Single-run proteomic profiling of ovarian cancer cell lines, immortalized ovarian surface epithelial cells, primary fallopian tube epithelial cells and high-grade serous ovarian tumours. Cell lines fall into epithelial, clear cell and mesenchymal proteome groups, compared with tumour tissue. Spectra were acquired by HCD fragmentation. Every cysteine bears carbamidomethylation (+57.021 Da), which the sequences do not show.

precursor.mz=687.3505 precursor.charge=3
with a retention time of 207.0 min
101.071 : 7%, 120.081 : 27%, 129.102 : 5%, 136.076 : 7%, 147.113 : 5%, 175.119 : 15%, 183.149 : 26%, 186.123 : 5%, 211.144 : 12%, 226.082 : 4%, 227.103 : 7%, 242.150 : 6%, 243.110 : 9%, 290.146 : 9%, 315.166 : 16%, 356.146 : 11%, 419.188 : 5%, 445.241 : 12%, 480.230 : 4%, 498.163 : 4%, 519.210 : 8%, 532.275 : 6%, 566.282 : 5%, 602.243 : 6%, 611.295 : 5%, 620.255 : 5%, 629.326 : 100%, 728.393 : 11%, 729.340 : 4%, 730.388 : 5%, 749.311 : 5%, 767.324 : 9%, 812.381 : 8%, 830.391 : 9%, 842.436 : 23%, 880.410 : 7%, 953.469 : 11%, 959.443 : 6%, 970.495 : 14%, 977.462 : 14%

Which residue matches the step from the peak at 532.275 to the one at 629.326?
The difference is 97.051, which corresponds to proline (P), residue mass 97.053.

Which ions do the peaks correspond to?
175.119 is y_1 +R, 290.146 is y_2 +D, 419.188 is y_3 +E, 532.275 is y_4 +L, 629.326 is y_5 +P, 315.166 is y_5^2, 728.393 is y_6 +V, 842.436 is y_7 +N, 970.495 is y_8 +Q, 211.144 is b_2 +PI, 566.282 is b_5 +PEE, 729.340 is b_6 +Y, 830.391 is b_7 +T, 977.462 is b_8 +F, 953.469 is y_8-17, 812.381 is b_7-18, 959.443 is b_8-18, 183.149 is a_2, 227.103 is internal-PE, 242.150 is internal-IQ, 243.110 is internal-QN, 356.146 is internal-PEE, 519.210 is internal-PEEY, 620.255 is internal-PEEYT, 767.324 is internal-PEEYTF, 101.071 is imm. Q, 120.081 is imm. F, 136.076 is imm. Y

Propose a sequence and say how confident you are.
PIPEEYTFIQNVPLEDR
Match confidence: very strong

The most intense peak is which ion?
mz=629.326; ion=y_5; description=the last 5 residues (PLEDR), charge 1+

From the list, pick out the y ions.
y1, y2, y3, y4, y5, y6, y7 and y8.

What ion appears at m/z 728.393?
Identity of m/z 728.393: y_6 - the last 6 residues (VPLEDR), charge 1+.

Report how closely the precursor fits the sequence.
m/z (calc) = 687.3494; error = +1.7 ppm.